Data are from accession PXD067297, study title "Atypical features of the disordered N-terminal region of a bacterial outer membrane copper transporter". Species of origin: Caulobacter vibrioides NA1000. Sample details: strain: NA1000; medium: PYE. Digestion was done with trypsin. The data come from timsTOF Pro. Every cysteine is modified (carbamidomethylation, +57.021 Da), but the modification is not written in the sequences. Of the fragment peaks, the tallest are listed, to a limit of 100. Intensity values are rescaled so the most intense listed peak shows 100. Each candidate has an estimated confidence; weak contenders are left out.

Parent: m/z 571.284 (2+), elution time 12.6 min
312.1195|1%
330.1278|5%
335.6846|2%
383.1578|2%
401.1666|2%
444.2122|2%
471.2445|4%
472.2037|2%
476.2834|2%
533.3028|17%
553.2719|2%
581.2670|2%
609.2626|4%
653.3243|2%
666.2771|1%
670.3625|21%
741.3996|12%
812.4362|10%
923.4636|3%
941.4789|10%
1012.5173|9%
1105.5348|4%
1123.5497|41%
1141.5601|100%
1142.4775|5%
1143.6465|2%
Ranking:
#1 EAEAAHGTVTR [99%]
Explained intensity: 79%
Cleavages seen: 7 of 10
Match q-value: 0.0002
Source protein: Isocitrate dehydrogenase [NADP] (CCNA_02607, A0A0H3C9I5)
Cleavage: one end was not made by the enzyme
Order not fixed by the main ion series: T8-R11
Marked peaks:
b3-H2O	312.1195
b3	330.1278
y6 2+	335.6846
b4-H2O	383.1578
b4	401.1666
y9 2+	471.2445
b5	472.2037
y4	476.2834
y5	533.3028
a6	581.2670
b6	609.2626
b7	666.2771
y6	670.3625
y7	741.3996
y8	812.4362
y9-H2O	923.4636
y9	941.4789
y10	1012.5173
precursor	1141.5601